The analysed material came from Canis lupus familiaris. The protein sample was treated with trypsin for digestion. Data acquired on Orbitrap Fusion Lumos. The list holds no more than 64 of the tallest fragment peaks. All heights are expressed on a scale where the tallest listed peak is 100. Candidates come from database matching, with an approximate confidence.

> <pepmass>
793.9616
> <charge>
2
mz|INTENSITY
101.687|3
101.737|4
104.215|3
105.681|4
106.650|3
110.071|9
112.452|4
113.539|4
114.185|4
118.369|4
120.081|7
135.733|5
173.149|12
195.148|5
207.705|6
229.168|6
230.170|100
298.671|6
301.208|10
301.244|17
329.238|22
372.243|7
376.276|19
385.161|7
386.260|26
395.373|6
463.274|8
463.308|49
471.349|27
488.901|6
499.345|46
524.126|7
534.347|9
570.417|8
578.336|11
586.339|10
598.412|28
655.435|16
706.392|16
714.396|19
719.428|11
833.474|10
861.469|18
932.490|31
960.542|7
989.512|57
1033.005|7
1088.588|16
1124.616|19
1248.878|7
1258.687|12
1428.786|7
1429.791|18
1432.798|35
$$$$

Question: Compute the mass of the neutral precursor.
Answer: 1585.909 Da, where the mass equals 2 times (m/z − 1.00728).

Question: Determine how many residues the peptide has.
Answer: A total of 11 residues.

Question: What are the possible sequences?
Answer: [TMT6plex]-VGLVGPEQDSK[TMT6plex] (confident)

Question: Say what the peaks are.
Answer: 230.170 is intact tag, 301.244 is a1, 329.238 is b1, 376.276 is y1, 386.260 is b2, 463.308 is y2, 471.349 is a3, 499.345 is b3, 570.417 is a4, 578.336 is y3, 598.412 is b4, 655.435 is b5, 706.392 is y4, 932.490 is y6, 989.512 is y7, 1088.588 is y8, 1124.616 is b9, 1258.687 is y10

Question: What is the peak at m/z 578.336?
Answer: mz=578.336; ion=y3; description=the last 3 residues (DSK), charge 1+

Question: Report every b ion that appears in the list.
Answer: b1, b2, b3, b4, b5 and b9.